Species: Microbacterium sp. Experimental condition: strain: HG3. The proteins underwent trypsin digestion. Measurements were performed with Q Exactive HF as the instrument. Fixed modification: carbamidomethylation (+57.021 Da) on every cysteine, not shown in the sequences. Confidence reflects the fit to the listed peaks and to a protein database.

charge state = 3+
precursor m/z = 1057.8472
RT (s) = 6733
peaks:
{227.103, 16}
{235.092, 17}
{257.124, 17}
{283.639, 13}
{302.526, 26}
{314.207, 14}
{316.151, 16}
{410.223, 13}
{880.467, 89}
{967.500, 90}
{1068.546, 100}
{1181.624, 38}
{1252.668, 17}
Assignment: SLDAGM[Oxidation]LDEHIAYLTSDAALTSPFVQSFR
Estimated confidence: low, 60%
Measured neutral mass: 3170.520 Da
Peak labels:
880.467: y7
967.500: y8
1068.546: y9
1181.624: y10
1252.668: y11
316.151: b3